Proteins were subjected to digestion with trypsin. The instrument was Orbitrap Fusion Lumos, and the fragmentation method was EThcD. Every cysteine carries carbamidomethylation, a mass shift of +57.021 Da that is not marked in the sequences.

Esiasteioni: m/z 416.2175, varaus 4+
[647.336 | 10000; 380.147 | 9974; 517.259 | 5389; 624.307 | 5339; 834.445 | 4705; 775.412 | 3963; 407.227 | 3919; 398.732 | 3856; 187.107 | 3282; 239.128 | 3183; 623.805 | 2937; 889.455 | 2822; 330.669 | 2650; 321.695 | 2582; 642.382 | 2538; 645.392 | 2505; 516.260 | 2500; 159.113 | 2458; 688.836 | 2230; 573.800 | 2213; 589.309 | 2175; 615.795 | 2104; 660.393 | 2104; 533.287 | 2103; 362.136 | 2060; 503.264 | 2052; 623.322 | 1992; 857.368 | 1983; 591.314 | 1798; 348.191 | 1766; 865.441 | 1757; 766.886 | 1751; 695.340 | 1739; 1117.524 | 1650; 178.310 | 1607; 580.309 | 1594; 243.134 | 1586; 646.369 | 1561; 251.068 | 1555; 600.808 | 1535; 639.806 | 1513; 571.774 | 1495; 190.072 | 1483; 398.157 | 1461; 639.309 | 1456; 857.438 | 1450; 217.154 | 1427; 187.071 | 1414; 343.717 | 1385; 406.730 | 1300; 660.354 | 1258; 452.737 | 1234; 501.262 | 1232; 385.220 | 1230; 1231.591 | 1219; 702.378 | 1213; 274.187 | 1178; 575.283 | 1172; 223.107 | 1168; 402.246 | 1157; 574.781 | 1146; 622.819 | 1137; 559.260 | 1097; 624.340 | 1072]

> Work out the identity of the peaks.
y8++ 517.259
c6 775.412
c7 889.455
b4 516.260
c11++ 688.836
y9++ 573.800
c4 533.287
c12++ 766.886
z11++ 695.340
c5 646.369
y7++ 452.737
b3 385.220
c2 274.187
c9++ isotope 575.283
c3 402.246
c9++ 574.781

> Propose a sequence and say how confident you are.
{"KQQMLENQMEVRK": 0.99}

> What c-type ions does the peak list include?
c2, c3, c4, c5, c6, c7, c9, c11 and c12.

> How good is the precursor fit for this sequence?
Against the calculated m/z of 416.2170, the error is +1.2 ppm.

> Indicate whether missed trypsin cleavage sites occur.
2, namely after K1 and R12.

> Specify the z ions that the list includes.
z11.